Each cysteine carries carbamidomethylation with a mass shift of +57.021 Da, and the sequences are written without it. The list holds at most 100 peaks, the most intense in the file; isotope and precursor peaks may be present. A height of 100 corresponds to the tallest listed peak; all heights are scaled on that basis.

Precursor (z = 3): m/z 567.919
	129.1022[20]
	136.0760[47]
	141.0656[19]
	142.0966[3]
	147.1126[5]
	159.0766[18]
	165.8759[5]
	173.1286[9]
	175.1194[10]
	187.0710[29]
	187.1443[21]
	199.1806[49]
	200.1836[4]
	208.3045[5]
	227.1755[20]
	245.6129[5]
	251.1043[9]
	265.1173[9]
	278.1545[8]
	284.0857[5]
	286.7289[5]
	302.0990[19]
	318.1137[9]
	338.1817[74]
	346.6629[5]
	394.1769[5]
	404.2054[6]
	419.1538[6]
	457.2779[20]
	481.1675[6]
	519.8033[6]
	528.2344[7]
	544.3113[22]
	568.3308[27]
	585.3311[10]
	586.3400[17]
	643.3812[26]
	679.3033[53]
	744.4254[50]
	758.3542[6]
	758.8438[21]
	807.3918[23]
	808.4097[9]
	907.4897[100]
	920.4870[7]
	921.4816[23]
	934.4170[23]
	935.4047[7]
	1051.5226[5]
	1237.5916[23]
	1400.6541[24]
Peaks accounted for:
mz,ion
136.0760,immonium Y
159.0766,a2
175.1194,y1
187.0710,b2
284.0857,b3-18
302.0990,b3
318.1137,int(GEM)
338.1817,y2
404.2054,y6^2
679.3033,y5
758.3542,y12^2
807.3918,y6
920.4870,y7
1051.5226,y8
1237.5916,y10
1400.6541,y11
Best hit: ADDYGEMIKPEDYR - 99%
Molecular formula: C73H108N18O27S
Calculated monoisotopic mass: 1700.7352 Da
Backbone bonds with an ion: 9 of 13
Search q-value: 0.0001
Precursor neutral mass: 1700.735 Da
Stretches of unproven order: A1-D2, G5-E6, P10-D12

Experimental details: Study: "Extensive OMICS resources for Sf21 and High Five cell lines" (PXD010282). Species in the dataset: Spodoptera frugiperda and Trichoplusia ni. Sample details: strain: High Five; material: cells; extract: tryptic peptides, high pH reversed-phase prefractionated; method: MaxQuant Andromeda peak list, HCD FTMS. Cleaved with trypsin. Peaks come from MaxQuant's processed lists, in which most multiply charged fragments are given as 1+.